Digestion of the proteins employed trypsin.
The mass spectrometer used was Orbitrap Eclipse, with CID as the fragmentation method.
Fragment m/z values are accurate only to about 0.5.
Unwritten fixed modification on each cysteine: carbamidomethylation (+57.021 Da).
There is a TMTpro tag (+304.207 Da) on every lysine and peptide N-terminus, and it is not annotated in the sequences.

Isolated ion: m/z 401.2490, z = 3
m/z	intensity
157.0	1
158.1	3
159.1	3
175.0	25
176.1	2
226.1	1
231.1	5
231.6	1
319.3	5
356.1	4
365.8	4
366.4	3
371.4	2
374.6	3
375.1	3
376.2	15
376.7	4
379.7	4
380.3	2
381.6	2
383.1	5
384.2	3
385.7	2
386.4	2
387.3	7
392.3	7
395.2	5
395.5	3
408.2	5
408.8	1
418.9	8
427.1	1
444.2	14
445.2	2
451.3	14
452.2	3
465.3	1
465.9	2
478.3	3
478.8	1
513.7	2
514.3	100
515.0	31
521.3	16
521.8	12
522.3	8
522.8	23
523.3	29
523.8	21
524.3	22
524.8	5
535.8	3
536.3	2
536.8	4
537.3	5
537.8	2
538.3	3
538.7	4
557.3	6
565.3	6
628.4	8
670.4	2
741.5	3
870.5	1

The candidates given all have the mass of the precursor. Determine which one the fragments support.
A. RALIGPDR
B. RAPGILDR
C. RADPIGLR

Choice A (RALIGPDR). b and y ions matched to peaks: 11 for A, 6 for B and 6 for C.

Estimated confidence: 99%
Fragment ions: y1 at 175.0, y3 at 387.3, y4 at 444.2, y5 at 557.3, y6 at 670.4, b4++ at 379.7, b5++ at 408.2, b7++ at 514.3, b3-NH3 at 628.4, y4 isotope at 445.2